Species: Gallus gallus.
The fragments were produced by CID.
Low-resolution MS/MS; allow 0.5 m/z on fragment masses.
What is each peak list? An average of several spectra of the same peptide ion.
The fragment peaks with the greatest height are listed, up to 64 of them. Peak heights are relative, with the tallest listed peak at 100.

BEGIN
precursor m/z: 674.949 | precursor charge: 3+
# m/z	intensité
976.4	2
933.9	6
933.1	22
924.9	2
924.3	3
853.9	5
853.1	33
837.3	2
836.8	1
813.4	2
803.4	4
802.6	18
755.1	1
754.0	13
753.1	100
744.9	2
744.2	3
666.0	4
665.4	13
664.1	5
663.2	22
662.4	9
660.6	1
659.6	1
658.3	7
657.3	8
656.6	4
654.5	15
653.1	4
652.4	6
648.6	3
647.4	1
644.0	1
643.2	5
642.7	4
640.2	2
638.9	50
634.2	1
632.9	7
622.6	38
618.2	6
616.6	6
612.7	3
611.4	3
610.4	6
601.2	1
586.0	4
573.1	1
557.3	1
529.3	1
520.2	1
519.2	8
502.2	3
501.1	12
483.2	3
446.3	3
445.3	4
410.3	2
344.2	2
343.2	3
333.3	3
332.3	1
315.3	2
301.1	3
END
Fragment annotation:
  333.3 y3
  813.4 y7
  976.4 y8
  586.0 y10++
  753.1 y13++
  802.6 y14++
  853.1 y15++
  933.1 y16++
  622.6 y16+++
  519.2 b5
  301.1 b3-H2O
  501.1 b5-H2O
  662.4 b12-H2O++ or y12-H2O++
  663.2 b12-NH3++ or y12-NH3++
  665.4 y6-NH3 or b6-NH3
  502.2 b5-H2O iso1
  520.2 b5 iso1
Peptide matches:
1. GTC[+57.0215]TVYGNGHYMSFDGEK, probability 99%
Modified residues: carbamidomethylation on C3; Chemical formula: C86H123N23O30S2; Theoretical neutral mass: 2021.8248 Da; Species: Gallus gallus